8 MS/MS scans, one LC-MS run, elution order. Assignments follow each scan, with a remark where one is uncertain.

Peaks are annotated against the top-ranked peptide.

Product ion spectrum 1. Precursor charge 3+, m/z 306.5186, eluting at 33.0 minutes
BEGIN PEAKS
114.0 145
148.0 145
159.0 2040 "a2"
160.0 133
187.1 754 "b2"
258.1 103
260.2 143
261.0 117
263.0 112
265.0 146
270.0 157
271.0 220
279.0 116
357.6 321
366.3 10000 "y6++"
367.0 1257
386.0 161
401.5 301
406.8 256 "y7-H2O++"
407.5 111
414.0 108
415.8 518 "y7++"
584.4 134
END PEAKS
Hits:
* SVTRVVKE [probable]
Formula: C39H72N12O13 | Backbone bonds with an ion: 2 of 7 | Species: Schizosaccharomyces pombe | Stretches of unproven order: T3-E8

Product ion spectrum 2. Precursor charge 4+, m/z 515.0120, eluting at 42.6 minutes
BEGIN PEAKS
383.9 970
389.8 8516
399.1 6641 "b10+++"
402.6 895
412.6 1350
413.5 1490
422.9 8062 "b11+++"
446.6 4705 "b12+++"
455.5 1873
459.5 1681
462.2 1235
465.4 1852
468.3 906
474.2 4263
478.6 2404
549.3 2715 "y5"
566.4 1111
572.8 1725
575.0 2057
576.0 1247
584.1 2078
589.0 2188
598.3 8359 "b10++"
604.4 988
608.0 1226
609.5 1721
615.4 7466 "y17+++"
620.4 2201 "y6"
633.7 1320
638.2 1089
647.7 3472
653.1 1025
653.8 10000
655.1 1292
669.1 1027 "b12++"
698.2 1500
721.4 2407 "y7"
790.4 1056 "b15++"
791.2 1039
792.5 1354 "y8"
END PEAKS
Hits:
* VDKTTVRC[Carbamidomethyl]PHAATAAKMAE [secure]
Formula: C85H145N27O28S2 | Backbone bonds with an ion: 7 of 18 | Species: Schizosaccharomyces pombe | Stretches of unproven order: V1-D2, K3-H10, K16-E19

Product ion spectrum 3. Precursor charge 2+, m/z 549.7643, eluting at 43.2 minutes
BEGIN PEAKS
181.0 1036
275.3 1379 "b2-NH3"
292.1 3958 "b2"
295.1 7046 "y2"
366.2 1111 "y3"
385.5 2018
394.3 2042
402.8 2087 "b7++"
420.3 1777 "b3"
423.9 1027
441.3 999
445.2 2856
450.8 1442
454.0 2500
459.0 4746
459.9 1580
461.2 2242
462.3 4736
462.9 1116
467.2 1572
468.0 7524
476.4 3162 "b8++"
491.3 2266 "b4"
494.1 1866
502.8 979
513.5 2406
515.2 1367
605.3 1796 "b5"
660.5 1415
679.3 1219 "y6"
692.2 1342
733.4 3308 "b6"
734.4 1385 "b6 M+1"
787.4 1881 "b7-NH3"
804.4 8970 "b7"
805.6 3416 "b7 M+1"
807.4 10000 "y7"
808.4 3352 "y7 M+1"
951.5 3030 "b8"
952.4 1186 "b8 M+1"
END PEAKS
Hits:
* YQKANQAFE [secure]
Formula: C49H71N13O16 | Backbone bonds with an ion: 7 of 8 | Species: Schizosaccharomyces pombe | Stretches of unproven order: Y1-Q2

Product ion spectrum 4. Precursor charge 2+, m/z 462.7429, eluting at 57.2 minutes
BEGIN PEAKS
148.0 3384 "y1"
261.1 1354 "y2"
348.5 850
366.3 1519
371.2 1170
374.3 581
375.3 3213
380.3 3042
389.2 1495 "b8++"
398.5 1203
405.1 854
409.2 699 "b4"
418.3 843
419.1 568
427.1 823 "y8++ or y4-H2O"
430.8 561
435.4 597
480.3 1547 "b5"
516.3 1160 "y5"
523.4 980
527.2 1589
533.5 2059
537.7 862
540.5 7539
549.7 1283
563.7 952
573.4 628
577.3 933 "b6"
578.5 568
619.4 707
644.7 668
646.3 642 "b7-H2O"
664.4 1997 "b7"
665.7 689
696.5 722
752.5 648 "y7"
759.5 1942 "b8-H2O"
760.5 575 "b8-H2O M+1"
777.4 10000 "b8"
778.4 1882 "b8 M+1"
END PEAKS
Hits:
* ATVHAPSLE [secure]
Formula: C40H65N11O14 | Backbone bonds with an ion: 6 of 8 | Species: Schizosaccharomyces pombe | Stretches of unproven order: A1-T2, V3-H4

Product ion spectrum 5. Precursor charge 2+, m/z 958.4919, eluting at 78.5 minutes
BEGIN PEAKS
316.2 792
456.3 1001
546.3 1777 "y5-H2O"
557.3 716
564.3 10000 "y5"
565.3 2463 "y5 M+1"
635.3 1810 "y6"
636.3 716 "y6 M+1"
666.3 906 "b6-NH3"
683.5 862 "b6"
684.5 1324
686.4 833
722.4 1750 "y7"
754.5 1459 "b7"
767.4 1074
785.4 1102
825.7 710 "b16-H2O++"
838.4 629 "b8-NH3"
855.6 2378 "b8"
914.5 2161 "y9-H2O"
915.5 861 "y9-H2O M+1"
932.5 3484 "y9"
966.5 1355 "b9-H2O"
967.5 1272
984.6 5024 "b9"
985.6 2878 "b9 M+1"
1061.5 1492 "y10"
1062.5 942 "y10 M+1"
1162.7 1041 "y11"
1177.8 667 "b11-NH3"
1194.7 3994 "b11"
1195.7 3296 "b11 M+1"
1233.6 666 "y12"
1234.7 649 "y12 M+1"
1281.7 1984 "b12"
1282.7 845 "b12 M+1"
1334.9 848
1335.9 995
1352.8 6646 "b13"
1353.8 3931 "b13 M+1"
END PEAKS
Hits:
* IANKQQATEPISAPFATE [probable]
Formula: C84H134N22O29 | Backbone bonds with an ion: 7 of 17 | Species: Schizosaccharomyces pombe | Stretches of unproven order: I1-Q6, P10-I11, P14-E18

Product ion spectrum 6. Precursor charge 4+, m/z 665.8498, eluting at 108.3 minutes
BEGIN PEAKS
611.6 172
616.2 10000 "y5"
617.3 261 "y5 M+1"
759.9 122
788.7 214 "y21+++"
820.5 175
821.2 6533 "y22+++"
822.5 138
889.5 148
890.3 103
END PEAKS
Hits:
* AEPSDVNAVDYIIQSAKDKVQKLE [uncertain]

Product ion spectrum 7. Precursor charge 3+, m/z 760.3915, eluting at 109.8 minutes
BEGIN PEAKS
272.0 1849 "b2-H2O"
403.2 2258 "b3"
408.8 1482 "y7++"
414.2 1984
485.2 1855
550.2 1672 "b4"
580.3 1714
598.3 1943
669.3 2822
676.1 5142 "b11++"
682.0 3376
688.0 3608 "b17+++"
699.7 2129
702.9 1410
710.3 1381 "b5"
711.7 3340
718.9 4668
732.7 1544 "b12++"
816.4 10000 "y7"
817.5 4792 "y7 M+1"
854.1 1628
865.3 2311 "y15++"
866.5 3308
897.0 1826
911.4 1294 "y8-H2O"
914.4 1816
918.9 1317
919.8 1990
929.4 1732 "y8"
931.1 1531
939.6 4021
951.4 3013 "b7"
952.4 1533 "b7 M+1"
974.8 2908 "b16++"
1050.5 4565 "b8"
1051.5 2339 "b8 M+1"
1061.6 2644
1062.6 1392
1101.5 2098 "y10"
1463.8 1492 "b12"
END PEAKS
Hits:
* [Acetyl]-SC[Carbamidomethyl]IFC[Carbamidomethyl]KIVKGDIPC[Carbamidomethyl]VKLAE [secure]
Formula: C100H167N25O29S3 | Backbone bonds with an ion: 10 of 18 | Species: Schizosaccharomyces pombe | Stretches of unproven order: S1-I3, K6-I7, G10-D11, P13-K16, A18-E19

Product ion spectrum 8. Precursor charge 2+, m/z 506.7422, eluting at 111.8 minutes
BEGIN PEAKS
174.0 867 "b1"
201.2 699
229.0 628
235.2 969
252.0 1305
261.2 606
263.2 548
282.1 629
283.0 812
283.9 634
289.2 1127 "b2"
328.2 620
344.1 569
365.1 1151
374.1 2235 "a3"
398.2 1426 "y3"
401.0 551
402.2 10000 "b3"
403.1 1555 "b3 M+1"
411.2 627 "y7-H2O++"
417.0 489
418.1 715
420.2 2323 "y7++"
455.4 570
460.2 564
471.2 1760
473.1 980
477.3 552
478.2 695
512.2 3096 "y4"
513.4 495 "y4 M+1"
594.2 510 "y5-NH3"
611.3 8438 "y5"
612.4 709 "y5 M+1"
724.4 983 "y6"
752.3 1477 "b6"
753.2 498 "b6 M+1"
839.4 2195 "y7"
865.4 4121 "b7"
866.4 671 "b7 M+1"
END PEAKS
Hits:
* [Acetyl]-MDLVNHLE [secure]
Formula: C43H69N11O15S | Backbone bonds with an ion: 7 of 7 | Species: Schizosaccharomyces pombe | Stretches of unproven order: none

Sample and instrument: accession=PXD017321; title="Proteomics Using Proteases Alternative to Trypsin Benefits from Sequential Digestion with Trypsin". The sample derives from Schizosaccharomyces pombe OY26. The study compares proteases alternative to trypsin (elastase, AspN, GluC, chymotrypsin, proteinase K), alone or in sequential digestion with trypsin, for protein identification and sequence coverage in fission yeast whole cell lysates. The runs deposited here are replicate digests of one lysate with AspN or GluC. Cells lysed in RIPA with protease inhibitors, short in-gel run on 4-12% Bis-Tris gel, reduction/alkylation, in-gel digestion (AspN or GluC, 16 h), C18 StageTip desalting; nanoLC C18 110 min gradient, Orbitrap Elite, top-20 CID in ion trap. Experimental condition: strain: oy26; material: whole cell lysate; extract: in-gel digest with GluC. Digestion enzyme: Glu-C. Fragmentation was carried out by CID, with LTQ Orbitrap Elite as the instrument. MS2 resolution: low (0.5 m/z tolerance).